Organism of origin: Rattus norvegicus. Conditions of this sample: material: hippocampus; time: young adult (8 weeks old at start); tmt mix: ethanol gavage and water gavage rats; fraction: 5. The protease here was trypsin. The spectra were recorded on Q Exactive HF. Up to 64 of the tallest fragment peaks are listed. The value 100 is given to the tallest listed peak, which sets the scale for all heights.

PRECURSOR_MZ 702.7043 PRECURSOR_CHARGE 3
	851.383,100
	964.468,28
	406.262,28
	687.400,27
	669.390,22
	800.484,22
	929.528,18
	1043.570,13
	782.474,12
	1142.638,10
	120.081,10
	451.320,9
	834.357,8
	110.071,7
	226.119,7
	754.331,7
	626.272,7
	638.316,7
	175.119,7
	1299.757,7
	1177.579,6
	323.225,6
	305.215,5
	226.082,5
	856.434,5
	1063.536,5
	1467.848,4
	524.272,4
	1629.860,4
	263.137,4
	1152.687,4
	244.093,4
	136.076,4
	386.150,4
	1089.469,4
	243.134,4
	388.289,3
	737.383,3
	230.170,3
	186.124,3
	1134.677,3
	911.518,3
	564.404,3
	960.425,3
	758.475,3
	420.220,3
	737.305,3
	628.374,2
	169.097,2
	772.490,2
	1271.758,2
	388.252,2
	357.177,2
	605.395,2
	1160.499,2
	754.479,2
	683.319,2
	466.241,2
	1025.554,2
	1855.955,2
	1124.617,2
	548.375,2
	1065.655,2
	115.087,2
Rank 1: (tmtpro)-TPPSLENVLPQC(cam)YQR
Conf.: 99%
Not ruled out: none
Backbone bonds with an ion: 11 of 14; Observed mass: 2105.091 Da; Residues the ladder does not order: P2-S4, Y13-Q14
Ion assignments: imm. Y (136.076), y1 (175.119), internal-EN-H2O (226.082), internal-PQ (226.119), internal-LE (243.134), internal-EN (244.093), intact tag (305.215), internal-LEN (357.177), internal-PQC(cam) (386.150), b1 (406.262), y3 (466.241), internal-PPSLE (524.272), y4 (626.272), internal-PPSLEN (638.316), b4-H2O (669.390), b4 (687.400), y5-NH3 (737.305), y5 (754.331), a5 (772.490), b5-H2O (782.474), b5 (800.484), y6-NH3 (834.357), y6 (851.383), b6-H2O (911.518), b6 (929.528), y7 (964.468), b7-H2O (1025.554), b7 (1043.570), y8 (1063.536), b8-H2O (1124.617), b8 (1142.638), y9 (1177.579)